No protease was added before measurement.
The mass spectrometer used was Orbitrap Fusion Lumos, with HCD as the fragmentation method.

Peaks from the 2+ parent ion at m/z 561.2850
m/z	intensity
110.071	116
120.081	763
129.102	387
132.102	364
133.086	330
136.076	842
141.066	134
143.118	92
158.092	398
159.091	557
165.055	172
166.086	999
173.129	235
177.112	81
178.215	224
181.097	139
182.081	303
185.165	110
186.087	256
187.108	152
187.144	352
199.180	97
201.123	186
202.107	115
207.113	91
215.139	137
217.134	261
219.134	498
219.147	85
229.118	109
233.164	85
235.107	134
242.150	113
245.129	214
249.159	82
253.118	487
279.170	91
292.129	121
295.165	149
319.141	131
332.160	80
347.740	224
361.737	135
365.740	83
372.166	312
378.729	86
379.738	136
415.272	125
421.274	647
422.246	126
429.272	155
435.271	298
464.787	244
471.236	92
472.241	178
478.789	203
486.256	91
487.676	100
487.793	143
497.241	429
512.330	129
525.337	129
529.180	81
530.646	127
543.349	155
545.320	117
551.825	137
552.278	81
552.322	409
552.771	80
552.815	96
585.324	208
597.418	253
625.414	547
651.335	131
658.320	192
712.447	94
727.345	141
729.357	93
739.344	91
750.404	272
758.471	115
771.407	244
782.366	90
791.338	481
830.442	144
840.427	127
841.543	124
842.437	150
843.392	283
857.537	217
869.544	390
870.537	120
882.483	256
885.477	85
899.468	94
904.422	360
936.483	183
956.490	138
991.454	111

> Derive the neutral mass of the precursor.
The expression (m/z − 1.00728) × 2 evaluates to 1120.555 Da.

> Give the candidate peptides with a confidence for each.
* NAWVDKEIF, probability 0.98

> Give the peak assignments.
imm F (120.081), a2 (158.092), imm W (159.091), y1 (166.086), b2 (186.087), y2 (279.170), b3 (372.166), b4 (471.236), internal VDKE (472.241), internal DKEI (486.256), prec-18^2 (552.278), prec-17^2 (552.771), y5 (651.335), y6 (750.404), b7 (843.392), y7 (936.483), b8 (956.490)

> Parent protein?
Jerky protein homolog (JRK, O75564), residues 259 to 267.

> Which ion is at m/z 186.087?
The ion observed at m/z 186.087 is b2. It represents the first 2 residues (NA), charge 1+.

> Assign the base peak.
You are looking at y1 at m/z 166.086, which corresponds to the last residue (F), charge 1+.

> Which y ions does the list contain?
y1, y2, y5, y6 and y7.